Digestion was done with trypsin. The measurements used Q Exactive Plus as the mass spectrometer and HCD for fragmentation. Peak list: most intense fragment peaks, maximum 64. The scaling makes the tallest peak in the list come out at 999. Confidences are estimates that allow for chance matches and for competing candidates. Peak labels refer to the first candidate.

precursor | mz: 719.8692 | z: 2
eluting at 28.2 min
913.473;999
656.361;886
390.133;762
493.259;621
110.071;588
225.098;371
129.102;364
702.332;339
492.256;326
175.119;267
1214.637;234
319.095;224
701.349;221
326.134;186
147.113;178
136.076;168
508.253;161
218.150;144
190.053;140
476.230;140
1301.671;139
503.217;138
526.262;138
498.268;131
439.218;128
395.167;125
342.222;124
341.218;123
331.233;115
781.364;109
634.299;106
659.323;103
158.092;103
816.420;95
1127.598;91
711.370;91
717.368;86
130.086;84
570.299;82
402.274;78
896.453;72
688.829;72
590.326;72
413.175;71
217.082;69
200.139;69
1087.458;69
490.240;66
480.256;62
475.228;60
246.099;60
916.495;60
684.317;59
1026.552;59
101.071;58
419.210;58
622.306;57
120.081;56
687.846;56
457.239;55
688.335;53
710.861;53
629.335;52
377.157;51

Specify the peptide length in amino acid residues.
13 residues in total.

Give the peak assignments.
y1 175.119
y5 590.326
y7 816.420
y8 913.473
y8^2 457.239
y9 1026.552
y10 1127.598
y11 1214.637
y12 1301.671
b2 225.098
b4 413.175
b5 526.262
y1-NH3 158.092
y6-H2O 701.349
y8-NH3 896.453
b4-H2O 395.167
b5-H2O 508.253
a5 498.268
precursor-H2O^2 710.861
Imm-Q 101.071
Imm-H 110.071

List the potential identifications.
#1 HSSTLPPESTQVR [very high]

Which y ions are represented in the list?
y1, y5, y7, y8, y9, y10, y11 and y12.